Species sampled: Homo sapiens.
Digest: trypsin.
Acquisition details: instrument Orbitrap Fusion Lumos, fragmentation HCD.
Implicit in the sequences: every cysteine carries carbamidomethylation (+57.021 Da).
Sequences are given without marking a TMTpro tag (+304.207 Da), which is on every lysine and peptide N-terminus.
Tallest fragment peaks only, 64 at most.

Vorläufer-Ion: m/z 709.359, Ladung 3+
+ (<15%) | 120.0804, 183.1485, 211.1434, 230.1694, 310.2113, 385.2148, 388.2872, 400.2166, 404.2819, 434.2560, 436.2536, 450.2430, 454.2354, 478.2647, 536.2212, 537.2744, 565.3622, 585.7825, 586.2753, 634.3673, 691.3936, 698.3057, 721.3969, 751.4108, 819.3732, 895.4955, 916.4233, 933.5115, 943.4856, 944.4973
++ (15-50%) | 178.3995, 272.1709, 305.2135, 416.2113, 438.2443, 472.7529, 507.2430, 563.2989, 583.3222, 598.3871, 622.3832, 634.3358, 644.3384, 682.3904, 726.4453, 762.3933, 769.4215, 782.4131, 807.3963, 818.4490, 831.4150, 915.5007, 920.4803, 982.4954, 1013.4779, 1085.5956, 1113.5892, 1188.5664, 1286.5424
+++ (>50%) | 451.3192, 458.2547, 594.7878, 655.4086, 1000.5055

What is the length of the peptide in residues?
17 residues.

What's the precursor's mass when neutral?
2125.055 Da. Working: subtract the proton mass 1.00728 from the m/z, then multiply by 3.

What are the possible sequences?
1. MFVSSSGLPPSPVPS(ph)PR (confidence 0.99)

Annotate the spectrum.
272.1709 -> y2 | 536.2212 -> y4 | 819.3732 -> y7 | 916.4233 -> y8 | 1013.4779 -> y9 | 507.2430 -> y9++ | 436.2536 -> b1 | 583.3222 -> b2 | 682.3904 -> b3 | 769.4215 -> b4 | 943.4856 -> b6 | 1000.5055 -> b7 | 1113.5892 -> b8 | 438.2443 -> y4-H3PO4 | 634.3673 -> y6-H3PO4 | 721.3969 -> y7-H3PO4 | 818.4490 -> y8-H3PO4 | 915.5007 -> y9-H3PO4 | 458.2547 -> y9-H3PO4++ | 751.4108 -> b4-H2O | 982.4954 -> b7-H2O | 1085.5956 -> a8 | 478.2647 -> PPSPV internal | 120.0804 -> F immonium | 305.2135 -> cleaved tag

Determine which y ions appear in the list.
y2, y4, y7, y8 and y9.

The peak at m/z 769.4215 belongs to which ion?
Peak at m/z 769.4215, assigned b4: the first 4 residues (MFVS), charge 1+.

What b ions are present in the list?
b1, b2, b3, b4, b6, b7 and b8.

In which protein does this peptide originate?
PABIR family member 2 (PABIR2, Q7Z309), residues 127 to 143.